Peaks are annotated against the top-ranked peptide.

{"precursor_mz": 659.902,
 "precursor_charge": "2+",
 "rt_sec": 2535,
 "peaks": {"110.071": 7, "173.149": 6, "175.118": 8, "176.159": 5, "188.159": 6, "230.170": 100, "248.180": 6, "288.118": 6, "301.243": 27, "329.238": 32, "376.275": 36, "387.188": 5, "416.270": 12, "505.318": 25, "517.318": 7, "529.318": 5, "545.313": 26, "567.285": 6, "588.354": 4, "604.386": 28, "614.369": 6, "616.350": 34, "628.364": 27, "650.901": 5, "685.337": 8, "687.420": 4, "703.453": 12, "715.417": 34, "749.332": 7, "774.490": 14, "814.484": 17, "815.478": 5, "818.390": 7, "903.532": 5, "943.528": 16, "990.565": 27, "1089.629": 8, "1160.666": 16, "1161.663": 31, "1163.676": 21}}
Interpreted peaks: y_1 (376.275), y_2 (505.318), y_3 (604.386), y_4 (703.453), y_5 (774.490), y_6 (903.532), y_7 (990.565), b_1 (329.238), b_2 (416.270), b_3 (545.313), b_4 (616.350), b_5 (715.417), b_6 (814.484), b_7 (943.528), a_1 (301.243), a_3 (517.318), a_4 (588.354), a_5 (687.420), parent-H2O²⁺ (650.901), int(SEA) (288.118), int(SEAV) (387.188), whole tag (230.170)
Proposed peptides:
* [TMT6plex]-VSEAVVEK[TMT6plex] 99%
Mods: a TMT 6/10/11-plex tag on the N-terminus and a TMT 6/10/11-plex tag on K8; Calculated mass: 1317.7910 Da; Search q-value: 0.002; Cleavage: one end was not made by the enzyme

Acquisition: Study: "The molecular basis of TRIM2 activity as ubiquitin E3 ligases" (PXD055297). The study covers Homo sapiens and Mus musculus. Recorded for this sample: method: TMT isobaric labelling, high pH reversed-phase fractionation, nanoLC-MS/MS DDA; fraction: fraction 10. Enzyme: trypsin. Fragmentation type: HCD.